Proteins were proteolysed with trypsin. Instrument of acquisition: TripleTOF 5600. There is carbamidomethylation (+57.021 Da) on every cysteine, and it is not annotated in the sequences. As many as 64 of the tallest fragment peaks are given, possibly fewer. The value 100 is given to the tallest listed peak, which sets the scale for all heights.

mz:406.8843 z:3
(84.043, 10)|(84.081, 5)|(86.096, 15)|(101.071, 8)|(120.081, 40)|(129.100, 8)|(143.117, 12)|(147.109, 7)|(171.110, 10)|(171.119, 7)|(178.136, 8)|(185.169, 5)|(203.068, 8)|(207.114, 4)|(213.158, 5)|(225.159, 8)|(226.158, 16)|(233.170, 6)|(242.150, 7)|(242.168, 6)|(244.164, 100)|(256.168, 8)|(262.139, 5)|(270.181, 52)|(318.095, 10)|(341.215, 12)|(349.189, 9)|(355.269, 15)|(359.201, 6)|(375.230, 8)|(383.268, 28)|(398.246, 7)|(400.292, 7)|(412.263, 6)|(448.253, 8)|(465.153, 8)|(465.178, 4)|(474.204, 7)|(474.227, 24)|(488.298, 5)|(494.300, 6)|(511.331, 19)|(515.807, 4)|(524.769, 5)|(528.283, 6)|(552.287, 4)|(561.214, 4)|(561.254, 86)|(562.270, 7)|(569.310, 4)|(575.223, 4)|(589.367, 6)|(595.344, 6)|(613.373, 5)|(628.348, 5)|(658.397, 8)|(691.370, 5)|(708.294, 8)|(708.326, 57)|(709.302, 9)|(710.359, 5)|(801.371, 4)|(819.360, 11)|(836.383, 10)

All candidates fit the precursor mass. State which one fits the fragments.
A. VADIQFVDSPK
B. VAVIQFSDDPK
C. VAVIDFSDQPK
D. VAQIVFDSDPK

The answer is B, VAVIQFSDDPK.

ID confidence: 99%
Annotated peaks: 84.081 = imm K-NH3 | 86.096 = imm L/I | 101.071 = imm Q | 120.081 = imm F | 143.117 = a2+ | 171.110 = b2+ | 203.068 = internal SD | 226.158 = y2-H2O+ | 242.150 = internal IQ | 244.164 = y2+ | 270.181 = b3+ | 318.095 = internal SDD | 355.269 = a4+ | 359.201 = y3+ | 383.268 = b4+ | 474.227 = y4+ | 494.300 = b5-NH3+ | 511.331 = b5+ | 524.769 = y9++ | 561.254 = y5+ | 658.397 = b6+ | 708.326 = y6+ | 819.360 = y7-NH3+ | 836.383 = y7+